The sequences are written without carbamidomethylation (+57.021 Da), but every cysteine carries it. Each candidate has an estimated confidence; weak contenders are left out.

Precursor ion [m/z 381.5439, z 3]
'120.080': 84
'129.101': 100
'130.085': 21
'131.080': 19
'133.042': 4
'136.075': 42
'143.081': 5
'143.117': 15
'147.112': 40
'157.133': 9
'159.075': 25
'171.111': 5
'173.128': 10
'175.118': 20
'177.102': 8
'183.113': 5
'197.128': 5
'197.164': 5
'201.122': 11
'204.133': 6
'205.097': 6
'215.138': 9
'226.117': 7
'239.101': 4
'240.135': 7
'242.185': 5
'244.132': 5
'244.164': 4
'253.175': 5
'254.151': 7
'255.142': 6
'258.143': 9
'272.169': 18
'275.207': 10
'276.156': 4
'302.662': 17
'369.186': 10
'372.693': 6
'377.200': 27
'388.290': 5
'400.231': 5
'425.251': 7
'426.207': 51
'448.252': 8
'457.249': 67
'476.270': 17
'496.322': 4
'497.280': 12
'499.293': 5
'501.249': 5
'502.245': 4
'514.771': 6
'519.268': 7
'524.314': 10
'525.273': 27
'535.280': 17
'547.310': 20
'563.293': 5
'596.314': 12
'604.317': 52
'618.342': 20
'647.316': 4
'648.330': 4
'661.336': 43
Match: RPDGVAAVTEK
Posterior probability: 99%
Mods: none; Explained intensity: 37%; From protein: CDK5RAP3 protein homolog (cdkr-3, Q9U2Y2); Protein positions: 363-373; Species: Caenorhabditis elegans; Observed mass: 1141.610 Da; Order not shown by the fragments: R1-D3
Identified fragments:
  129.101 y1-18
  130.085 y1-17
  147.112 y1
  205.097 b4-17^2+
  258.143 y2-18
  276.156 y2
  369.186 b3
  377.200 y3
  426.207 b4
  476.270 y4
  497.280 a5
  525.273 b5
  547.310 y5
  596.314 b6
  618.342 y6

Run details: Organism of origin: Caenorhabditis elegans. Conditions of this sample: material: embryos; treatment: heat stress (26 °C); extract: GFP-Trap immunoprecipitation. Protease used: trypsin. How were the spectra acquired? On Orbitrap Exploris 480, using HCD.